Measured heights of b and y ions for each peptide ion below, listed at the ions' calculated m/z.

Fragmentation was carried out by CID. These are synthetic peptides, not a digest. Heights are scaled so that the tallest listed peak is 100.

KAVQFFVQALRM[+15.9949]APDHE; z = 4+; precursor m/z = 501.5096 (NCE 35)
249.103;2 <y4(2+)>
285.119;5 <y2>
287.671;2 <b5(2+)>
299.208;3 <b3>
352.503;4 <y9(3+)>
358.139;1 <y6(2+)>
361.205;30 <b6(2+)>
395.189;20 <y10(3+)>
400.146;2 <y3>
410.739;22 <b7(2+)>
427.266;10 <b4>
428.212;33 <y11(3+)>
430.256;8 <b11(3+)>
436.190;6 <y7(2+)>
474.769;15 <b8(2+)>
477.235;15 <y12(3+)>
479.267;48 <b12(3+)>
492.732;39 <y8(2+)>
510.287;8 <b9(2+)>
526.257;9 <y13(3+)>
528.251;40 <y9(2+)>
566.829;1 <b10(2+)>
568.236;3 <y5>
573.640;1 <b15(3+)>
574.335;30 <b5>
592.280;100 <y10(2+)>
619.326;5 <b16(3+)>
625.645;3 <y16(3+)>
641.814;59 <y11(2+)>
644.880;2 <b11(2+)>
715.272;25 <y6>
718.398;15 <b12(2+)>
721.403;37 <b6>
753.916;3 <b13(2+)>
788.882;5 <y13(2+)>
820.472;9 <b7>

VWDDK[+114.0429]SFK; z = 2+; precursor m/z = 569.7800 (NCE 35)
286.155;24 <b2>
294.181;3 <y2>
381.213;5 <y3>
401.182;7 <b3>
423.193;1 <b6(2+)>
427.206;2 <y6(2+)>
516.209;8 <b4>
520.246;35 <y7(2+)>
623.351;12 <y4>
738.378;12 <y5>
758.347;3 <b5>
845.379;3 <b6>
853.405;100 <y6>
992.447;5 <b7>
1039.484;6 <y7>

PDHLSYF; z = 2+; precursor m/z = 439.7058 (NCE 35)
166.086;88 <y1>
213.087;3 <b2>
275.635;4 <b5(2+)>
329.150;58 <y2>
333.666;1 <y5(2+)>
350.146;18 <b3>
357.166;21 <b6(2+)>
391.179;4 <y6(2+)>
416.182;40 <y3>
463.230;45 <b4>
529.266;5 <y4>
550.262;54 <b5>
666.325;4 <y5>
713.325;100 <b6>
781.352;2 <y6>

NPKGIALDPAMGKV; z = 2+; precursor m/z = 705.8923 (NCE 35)
246.181;1 <y2>
303.203;4 <y3>
340.198;3 <b3>
359.184;1 <y7(2+)>
397.219;3 <b4>
415.726;2 <y8(2+)>
434.243;4 <y4>
489.274;2 <b10(2+)>
507.786;2 <y10(2+)>
510.303;8 <b5>
536.297;2 <y11(2+)>
554.795;2 <b11(2+)>
581.341;6 <b6>
583.305;2 <b12(2+)>
600.344;84 <y12(2+)>
602.333;100 <y6>
647.353;13 <b13(2+)>
648.871;16 <y13(2+)>
694.425;10 <b7>
717.360;6 <y7>
809.452;67 <b8>
830.444;6 <y8>
901.481;14 <y9>
977.541;6 <b10>
1014.565;4 <y10>
1071.587;28 <y11>
1108.582;11 <b11>
1165.603;5 <b12>
1199.682;2 <y12>

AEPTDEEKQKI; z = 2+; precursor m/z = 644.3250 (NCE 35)
201.087;1 <b2>
260.197;2 <y2>
514.214;2 <b5>
516.350;3 <y4>
544.285;100 <y9(2+)>
578.778;5 <b10(2+)>
608.806;2 <y10(2+)>
772.300;1 <b7>
774.436;3 <y6>
889.463;2 <y7>
990.510;1 <y8>
1028.453;2 <b9>
1087.563;7 <y9>

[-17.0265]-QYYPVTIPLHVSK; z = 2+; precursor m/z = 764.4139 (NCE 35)
234.145;2 <y2>
333.213;2 <y3>
438.166;3 <b3>
447.774;3 <y8(2+)>
470.272;4 <y4>
535.219;9 <b4>
545.835;58 <y10(2+)>
583.356;1 <y5>
627.366;12 <y11(2+)>
634.287;14 <b5>
680.409;100 <y6>
691.361;2 <b12(2+)>
735.335;8 <b6>
793.493;23 <y7>
848.419;1 <b7>
894.541;56 <y8>
993.609;7 <y9>
1090.662;14 <y10>
1195.615;3 <b10>
1294.683;7 <b11>
1381.715;2 <b12>

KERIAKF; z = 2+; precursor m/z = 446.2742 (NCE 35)
166.086;6 <y1>
239.655;4 <y4(2+)>
294.181;6 <y2>
299.687;1 <b5(2+)>
363.735;100 <b6(2+)>
365.218;2 <y3>
382.227;2 <y6(2+)>
414.246;5 <b3>
478.302;2 <y4>
527.330;3 <b4>
598.367;23 <b5>
634.404;8 <y5>
726.462;10 <b6>
763.446;10 <y6>

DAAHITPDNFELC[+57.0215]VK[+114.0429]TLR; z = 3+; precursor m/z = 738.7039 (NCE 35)
258.108;2 <b3>
288.203;12 <y2>
316.198;5 <y4(2+)>
353.680;3 <b7(2+)>
365.732;8 <y5(2+)>
389.251;44 <y3>
395.167;20 <b4>
411.193;3 <b8(2+)>
445.747;21 <y6(2+)>
468.215;9 <b9(2+)>
502.289;60 <y7(2+)>
508.251;30 <b5>
541.749;41 <b10(2+)>
566.811;6 <y8(2+)>
606.270;33 <b11(2+)>
609.299;61 <b6>
631.389;95 <y4>
640.345;15 <y9(2+)>
662.812;19 <b12(2+)>
697.366;31 <y10(2+)>
706.352;30 <b7>
730.457;48 <y5>
754.880;6 <y11(2+)>
792.362;14 <b14(2+)>
803.406;30 <y12(2+)>
821.379;20 <b8>
853.930;51 <y13(2+)>
890.488;100 <y6>
910.472;36 <y14(2+)>
913.431;14 <b15(2+)>
935.422;44 <b9>
963.954;10 <b16(2+)>
979.002;12 <y15(2+)>
1003.572;63 <y7>
1014.520;7 <y16(2+)>
1020.496;14 <b17(2+)>
1050.039;29 <y17(2+)>
1082.490;21 <b10>
1132.614;19 <y8>
1211.533;29 <b11>
1279.683;2 <y9>
1324.617;16 <b12>
1393.726;2 <y10>
1484.647;3 <b13>
1583.716;4 <b14>

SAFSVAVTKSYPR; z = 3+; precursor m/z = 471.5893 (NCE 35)
159.076;6 <b2>
261.637;2 <y4(2+)>
306.145;2 <b3>
446.250;2 <b9(2+)>
461.261;3 <y8(2+)>
510.795;4 <y9(2+)>
522.267;3 <y4>
554.311;11 <y10(2+)>
627.846;100 <y11(2+)>
663.364;2 <y12(2+)>

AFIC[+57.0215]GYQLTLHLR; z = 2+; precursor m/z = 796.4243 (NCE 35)
288.203;11 <y2>
332.197;8 <b3>
425.262;41 <y3>
492.228;6 <b4>
522.303;3 <y8(2+)>
538.346;46 <y4>
549.249;3 <b5>
550.814;6 <y9(2+)>
630.830;84 <y10(2+)>
639.394;68 <y5>
652.826;2 <b11(2+)>
687.372;100 <y11(2+)>
709.368;2 <b12(2+)>
712.312;18 <b6>
752.478;56 <y6>
760.906;13 <y12(2+)>
840.371;12 <b7>
880.536;61 <y7>
953.455;17 <b8>
1043.600;26 <y8>
1054.503;11 <b9>
1100.621;86 <y9>
1167.587;7 <b10>
1260.652;60 <y10>
1304.646;19 <b11>
1373.736;7 <y11>
1417.730;15 <b12>

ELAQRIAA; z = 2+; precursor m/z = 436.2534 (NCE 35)
161.092;36 <y2>
215.642;14 <y4(2+)>
243.134;17 <b2>
274.176;8 <y3>
314.171;6 <b3>
315.190;28 <y6(2+)>
356.211;8 <b6(2+)>
371.732;8 <y7(2+)>
391.730;100 <b7(2+)>
430.277;50 <y4>
558.336;28 <y5>
598.331;6 <b5>
629.373;44 <y6>
711.415;22 <b6>

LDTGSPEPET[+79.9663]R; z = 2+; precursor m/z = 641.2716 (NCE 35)
229.118;2 <b2>
330.166;5 <b3>
356.133;5 <y2>
387.187;3 <b4>
404.665;7 <y6(2+)>
448.181;2 <y7(2+)>
474.219;38 <b5>
476.692;2 <y8(2+)>
485.176;3 <y3>
527.216;34 <y9(2+)>
571.272;2 <b6>
582.228;46 <y4>
584.730;5 <y10(2+)>
700.315;20 <b7>
711.271;7 <y5>
797.368;2 <b8>
808.324;100 <y6>
895.356;9 <y7>
926.410;2 <b9>
952.377;10 <y8>
1053.425;5 <y9>

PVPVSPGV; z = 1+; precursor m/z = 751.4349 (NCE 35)
272.160;15 <y3>
294.181;1 <b3>
359.193;16 <y4>
393.250;6 <b4>
480.282;44 <b5>
555.314;100 <y6>
577.334;3 <b6>
634.356;3 <b7>
654.382;2 <y7>

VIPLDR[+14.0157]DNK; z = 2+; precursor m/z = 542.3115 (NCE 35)
213.160;2 <b2>
261.156;7 <y2>
436.235;100 <y7(2+)>
492.777;2 <y8(2+)>
661.326;1 <y5>
823.467;8 <b7>
871.463;20 <y7>